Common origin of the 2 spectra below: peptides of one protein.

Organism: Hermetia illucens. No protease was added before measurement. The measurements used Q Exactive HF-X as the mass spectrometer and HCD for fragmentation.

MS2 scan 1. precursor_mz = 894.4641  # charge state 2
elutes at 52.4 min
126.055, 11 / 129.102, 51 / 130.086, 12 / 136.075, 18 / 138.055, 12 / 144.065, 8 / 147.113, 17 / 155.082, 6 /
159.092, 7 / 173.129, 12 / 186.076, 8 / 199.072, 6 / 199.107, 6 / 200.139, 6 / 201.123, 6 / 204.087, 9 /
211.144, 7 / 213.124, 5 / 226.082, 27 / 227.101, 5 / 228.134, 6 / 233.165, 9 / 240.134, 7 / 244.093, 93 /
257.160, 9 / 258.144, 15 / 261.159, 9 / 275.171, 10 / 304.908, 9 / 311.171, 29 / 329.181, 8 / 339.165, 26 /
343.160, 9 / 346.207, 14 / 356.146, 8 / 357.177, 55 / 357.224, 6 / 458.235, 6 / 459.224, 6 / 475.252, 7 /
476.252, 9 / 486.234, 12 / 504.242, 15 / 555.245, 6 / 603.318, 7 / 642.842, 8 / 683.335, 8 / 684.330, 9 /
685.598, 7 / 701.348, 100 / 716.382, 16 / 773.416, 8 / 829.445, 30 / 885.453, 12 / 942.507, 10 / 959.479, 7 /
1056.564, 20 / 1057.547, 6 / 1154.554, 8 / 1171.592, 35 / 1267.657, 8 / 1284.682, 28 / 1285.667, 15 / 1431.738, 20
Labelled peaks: y1-H2O = 129.102, y1-NH3 = 130.086, y1 = 147.113, internal PE-CO = 199.107, internal NI-CO = 200.139, b2-H2O = 226.082, internal PE = 227.101, internal NI = 228.134, internal IF-CO = 233.165, b2 = 244.093, y2-H2O = 257.160, y2-NH3 = 258.144, internal IF = 261.159, y2 = 275.171, a3 = 329.181, b3-H2O = 339.165, internal LDN = 343.160, y3 = 346.207, internal PEE = 356.146, b3 = 357.177, y4 = 475.252, a4 = 476.252, b4-H2O = 486.234, b4 = 504.242, y11²⁺ = 642.842, y6-H2O = 683.335, y6-NH3 = 684.330, y6 = 701.348, y12²⁺ = 716.382, y7 = 829.445, parent-H2O²⁺ = 885.453, b8 = 959.479, y9 = 1056.564, y10-NH3 = 1154.554, y10 = 1171.592, y11-NH3 = 1267.657, y11 = 1284.682, y12 = 1431.738
Candidate peptides:
1) ENIFLDNLKPEEAQK: 99%

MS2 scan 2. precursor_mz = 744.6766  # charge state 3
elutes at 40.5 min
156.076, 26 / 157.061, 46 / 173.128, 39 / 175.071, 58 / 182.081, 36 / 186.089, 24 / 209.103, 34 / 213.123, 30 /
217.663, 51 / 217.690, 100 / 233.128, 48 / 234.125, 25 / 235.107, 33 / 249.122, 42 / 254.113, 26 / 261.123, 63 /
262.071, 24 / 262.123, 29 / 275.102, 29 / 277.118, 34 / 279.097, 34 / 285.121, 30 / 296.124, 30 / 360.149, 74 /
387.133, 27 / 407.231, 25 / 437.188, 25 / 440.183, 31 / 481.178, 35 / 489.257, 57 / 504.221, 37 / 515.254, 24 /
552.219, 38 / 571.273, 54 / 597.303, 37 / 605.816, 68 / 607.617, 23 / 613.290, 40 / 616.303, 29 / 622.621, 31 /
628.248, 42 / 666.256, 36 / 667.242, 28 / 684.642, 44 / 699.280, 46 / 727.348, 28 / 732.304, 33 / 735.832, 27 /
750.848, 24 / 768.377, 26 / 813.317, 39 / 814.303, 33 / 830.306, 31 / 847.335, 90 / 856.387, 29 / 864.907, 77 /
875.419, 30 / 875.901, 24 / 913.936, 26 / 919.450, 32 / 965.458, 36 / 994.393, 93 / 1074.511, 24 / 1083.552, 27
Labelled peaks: b2-H2O = 157.061, b2 = 175.071, y1 = 182.081, y2-NH3 = 279.097, b3-H2O = 285.121, y2 = 296.124, b4 = 360.149, internal NNHA = 437.188, internal DNNH = 481.178, b9²⁺ = 489.257, y4 = 504.221, y10²⁺ = 628.248, y6 = 732.304, b13²⁺ = 750.848, y7-NH3 = 830.306, y7 = 847.335, b15-NH3²⁺ = 856.387, b15²⁺ = 864.907, y16²⁺ = 965.458, y8 = 994.393, b10-NH3 = 1074.511
Candidate peptides:
1) SSQGVKKFDNFFDNNHANY: 99%

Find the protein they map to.
Cuticle protein 6 (HERILL_LOCUS6001, A0A7R8ULE0).

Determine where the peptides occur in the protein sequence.
ENIFLDNLKPEEAQK (19-33), SSQGVKKFDNFFDNNHANY (325-343).

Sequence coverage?
Of 391 residues, they cover 34 (9%).